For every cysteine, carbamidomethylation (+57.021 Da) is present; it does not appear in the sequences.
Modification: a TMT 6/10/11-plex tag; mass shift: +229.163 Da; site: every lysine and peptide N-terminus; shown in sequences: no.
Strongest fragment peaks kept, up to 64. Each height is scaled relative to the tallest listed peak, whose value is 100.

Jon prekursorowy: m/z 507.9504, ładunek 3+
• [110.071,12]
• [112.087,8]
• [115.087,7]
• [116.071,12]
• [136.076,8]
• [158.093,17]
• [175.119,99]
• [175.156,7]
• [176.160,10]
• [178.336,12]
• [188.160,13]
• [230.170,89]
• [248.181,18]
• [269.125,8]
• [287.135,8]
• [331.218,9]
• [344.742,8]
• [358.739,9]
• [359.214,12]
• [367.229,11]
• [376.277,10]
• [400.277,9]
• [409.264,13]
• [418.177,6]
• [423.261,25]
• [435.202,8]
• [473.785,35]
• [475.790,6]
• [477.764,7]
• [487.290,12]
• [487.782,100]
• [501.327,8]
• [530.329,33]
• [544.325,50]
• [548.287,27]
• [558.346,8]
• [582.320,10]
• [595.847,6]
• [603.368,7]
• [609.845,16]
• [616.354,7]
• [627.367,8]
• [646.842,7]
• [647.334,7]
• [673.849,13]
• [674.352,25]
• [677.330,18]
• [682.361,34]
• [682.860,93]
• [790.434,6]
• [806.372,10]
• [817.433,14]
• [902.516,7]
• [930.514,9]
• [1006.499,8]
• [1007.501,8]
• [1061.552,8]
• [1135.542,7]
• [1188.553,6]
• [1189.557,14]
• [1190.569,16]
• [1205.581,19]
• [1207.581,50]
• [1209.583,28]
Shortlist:
#1 EKEELMER (confidence 0.99)
Mods: only the fixed ones
Elemental formula: C59[13C]8H114N14[15N]2O21S
Precursor mass error: +1.3 ppm
Share of listed intensity explained: 44%
Backbone bonds with an ion: 7 of 7
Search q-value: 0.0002
Measured neutral mass: 1520.829 Da
What each peak is: 487.782 [b(4)++] | 175.119 [y(1)] | 230.170 [whole tag] | 544.325 [b(5)++] | 548.287 [y(4)] | 423.261 [b(3)++] | 677.330 [y(5)] | 158.093 [y(1)-NH3] | 609.845 [b(6)++] | 359.214 [b(1)] | 582.320 [y(7)++] | 806.372 [y(6)] | 331.218 [a(1)] | 358.739 [b(2)++] | 112.087 [immonium R-NH3] | 435.202 [y(3)] | 287.135 [y(2)-NH3] | 616.354 [internal KEE] | 418.177 [y(3)-NH3]

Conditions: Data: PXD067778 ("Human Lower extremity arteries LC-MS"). Sample from Homo sapiens. Conditions of this sample: material: lower extremity artery. The enzyme used for digestion was trypsin. These are HCD spectra acquired on TripleTOF 5600.